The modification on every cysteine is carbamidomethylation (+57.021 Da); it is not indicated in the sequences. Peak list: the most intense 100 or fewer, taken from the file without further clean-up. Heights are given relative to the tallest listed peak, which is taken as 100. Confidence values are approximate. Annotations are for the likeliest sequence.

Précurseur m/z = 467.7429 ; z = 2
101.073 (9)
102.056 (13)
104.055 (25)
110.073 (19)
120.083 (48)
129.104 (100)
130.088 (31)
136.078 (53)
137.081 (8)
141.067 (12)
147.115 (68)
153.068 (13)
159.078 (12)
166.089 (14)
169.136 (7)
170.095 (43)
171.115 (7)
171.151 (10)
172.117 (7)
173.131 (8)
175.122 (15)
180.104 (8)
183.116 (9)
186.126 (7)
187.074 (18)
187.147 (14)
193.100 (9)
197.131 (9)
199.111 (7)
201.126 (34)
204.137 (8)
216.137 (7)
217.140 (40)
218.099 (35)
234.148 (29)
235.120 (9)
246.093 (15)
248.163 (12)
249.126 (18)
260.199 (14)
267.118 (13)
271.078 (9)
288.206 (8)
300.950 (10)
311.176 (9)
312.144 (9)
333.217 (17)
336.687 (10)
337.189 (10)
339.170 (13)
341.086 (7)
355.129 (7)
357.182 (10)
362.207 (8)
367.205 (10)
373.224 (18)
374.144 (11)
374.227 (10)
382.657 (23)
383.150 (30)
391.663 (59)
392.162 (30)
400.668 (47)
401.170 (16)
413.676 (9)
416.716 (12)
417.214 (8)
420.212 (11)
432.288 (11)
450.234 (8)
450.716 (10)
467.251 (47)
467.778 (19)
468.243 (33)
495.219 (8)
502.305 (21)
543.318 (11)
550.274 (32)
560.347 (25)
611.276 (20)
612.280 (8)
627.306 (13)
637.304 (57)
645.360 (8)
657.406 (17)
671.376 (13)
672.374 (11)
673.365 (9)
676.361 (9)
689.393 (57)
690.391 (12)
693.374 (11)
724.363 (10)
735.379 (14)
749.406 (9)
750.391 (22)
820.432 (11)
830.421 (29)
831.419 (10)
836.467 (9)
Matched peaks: 147.12 y1 +K; 234.15 y2 +S; 333.22 y3 +V; 432.29 y4 +V; 560.35 y5 +Q; 689.39 y6 +E; 820.43 y7 +M; 246.09 b2 +NM; 129.10 y1-H2O; 130.09 y1-NH3; 216.14 y2-H2O; 543.32 y5-NH3; 671.38 y6-H2O; 336.69 y6-NH3 2+; 218.10 a2; 339.17 internal EQV-H2O; 357.18 internal EQV; 101.07 imm Q; 102.06 imm E; 104.06 imm M; 672.37 y6-H2O iso1; 690.39 y6 iso1
Sequence: NMEQVVSK
Probability correct: 99%
Formula: C38H67N11O14S
Precursor mass error: +13.1 ppm
Intensity explained: 29%
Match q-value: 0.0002
Protein's organism: Carnobacterium maltaromaticum

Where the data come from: Cleavage enzyme: trypsin. Acquired on Q Exactive HF-X with HCD.